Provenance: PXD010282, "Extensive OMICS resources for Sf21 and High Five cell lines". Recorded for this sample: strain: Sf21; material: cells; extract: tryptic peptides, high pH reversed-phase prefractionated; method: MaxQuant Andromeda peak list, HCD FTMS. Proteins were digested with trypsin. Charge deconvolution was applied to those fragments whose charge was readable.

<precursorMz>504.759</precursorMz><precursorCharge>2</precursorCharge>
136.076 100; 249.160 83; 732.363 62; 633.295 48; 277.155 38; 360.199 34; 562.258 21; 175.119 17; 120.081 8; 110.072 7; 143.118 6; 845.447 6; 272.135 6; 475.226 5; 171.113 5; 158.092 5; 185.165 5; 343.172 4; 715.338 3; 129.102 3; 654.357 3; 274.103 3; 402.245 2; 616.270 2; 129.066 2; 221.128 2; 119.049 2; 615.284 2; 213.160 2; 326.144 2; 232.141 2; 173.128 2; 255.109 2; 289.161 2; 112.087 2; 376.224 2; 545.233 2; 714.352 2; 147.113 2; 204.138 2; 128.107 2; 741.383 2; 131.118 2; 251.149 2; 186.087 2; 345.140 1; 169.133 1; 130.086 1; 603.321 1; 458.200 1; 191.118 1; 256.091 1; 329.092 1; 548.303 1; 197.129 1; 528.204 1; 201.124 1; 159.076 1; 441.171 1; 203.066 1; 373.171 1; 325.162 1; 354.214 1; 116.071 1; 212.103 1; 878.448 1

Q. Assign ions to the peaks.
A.
m/z 175.119: y1 +R
m/z 289.161: y2 +N
m/z 360.199: y3 +A
m/z 475.226: y4 +D
m/z 562.258: y5 +S
m/z 633.295: y6 +A
m/z 732.363: y7 +V
m/z 845.447: y8 +L
m/z 277.155: b2 +YL
m/z 376.224: b3 +V
m/z 158.092: y1-17
m/z 272.135: y2-17
m/z 343.172: y3-17
m/z 458.200: y4-17
m/z 545.233: y5-17
m/z 615.284: y6-18
m/z 616.270: y6-17
m/z 714.352: y7-18
m/z 715.338: y7-17
m/z 249.160: a2
m/z 143.118: internal VA-28
m/z 159.076: internal AS
m/z 171.113: internal VA
m/z 185.165: internal LV-28
m/z 186.087: internal AN
m/z 203.066: internal SD
m/z 213.160: internal LV
m/z 256.091: internal ASD-18
m/z 274.103: internal ASD
m/z 345.140: internal ASDA
m/z 373.171: internal VASD
m/z 112.087: Imm-R-17
m/z 136.076: Imm-Y

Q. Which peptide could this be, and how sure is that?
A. YLVASDANR - 99%

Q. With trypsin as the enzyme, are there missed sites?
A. No missed sites.

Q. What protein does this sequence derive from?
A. Actin-interacting protein 1 (LOC118277804, A0A9R0EYT5, Spodoptera frugiperda), residues 502 to 510 (not unique: other genes encoding it, 1).

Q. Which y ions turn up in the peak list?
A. y1, y2, y3, y4, y5, y6, y7 and y8.

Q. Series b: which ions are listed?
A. b2 and b3.